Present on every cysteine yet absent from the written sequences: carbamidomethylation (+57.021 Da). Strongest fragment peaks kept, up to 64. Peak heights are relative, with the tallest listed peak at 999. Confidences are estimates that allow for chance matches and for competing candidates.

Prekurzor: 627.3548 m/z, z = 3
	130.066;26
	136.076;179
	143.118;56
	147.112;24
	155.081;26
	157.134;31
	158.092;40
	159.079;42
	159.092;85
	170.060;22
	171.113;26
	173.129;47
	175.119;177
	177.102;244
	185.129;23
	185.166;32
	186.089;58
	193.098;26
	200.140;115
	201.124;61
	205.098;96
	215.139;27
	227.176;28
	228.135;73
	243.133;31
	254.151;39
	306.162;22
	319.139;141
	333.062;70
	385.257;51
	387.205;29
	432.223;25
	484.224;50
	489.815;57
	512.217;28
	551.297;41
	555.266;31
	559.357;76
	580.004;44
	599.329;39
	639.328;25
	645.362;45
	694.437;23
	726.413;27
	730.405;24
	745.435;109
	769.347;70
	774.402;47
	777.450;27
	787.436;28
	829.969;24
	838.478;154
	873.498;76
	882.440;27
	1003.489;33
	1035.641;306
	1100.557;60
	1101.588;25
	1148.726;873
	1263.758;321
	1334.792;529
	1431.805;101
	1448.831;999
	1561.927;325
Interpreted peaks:
175.119,y1
385.257,y3
489.815,y9^2
1035.641,y10
1148.726,y11
1263.758,y12
1334.792,y13
1448.831,y14
1561.927,y15
838.478,y16^2
205.098,b2
319.139,b3
432.223,b4
158.092,y1-NH3
694.437,y6-NH3
1431.805,y14-NH3
829.969,y16-NH3^2
177.102,a2
143.118,int. LG-CO
155.081,int. GP
171.113,int. LG
186.089,int. NA
200.140,int. NL-CO
228.135,int. NL
Proposed peptide: GFNLNADLGPGIGLRPLR (prob. 99%)
Modified residues: none
Calculated mass: 1879.0428 Da
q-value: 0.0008
Precursor neutral mass: 1879.043 Da

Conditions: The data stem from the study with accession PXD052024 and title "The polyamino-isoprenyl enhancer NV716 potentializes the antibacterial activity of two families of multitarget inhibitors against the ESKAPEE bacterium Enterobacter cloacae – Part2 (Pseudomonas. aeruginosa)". Sample source (organism): Pseudomonas aeruginosa BWHPSA046. Experimental condition: strain: PAO1; material: total cell lysate; extract: streptavidin enrichment of desthiobiotin-clicked proteins. Protein cleavage by trypsin. The mass spectrometer used for acquisition was Q Exactive Plus. Charge deconvolution was applied to those fragments whose charge was readable.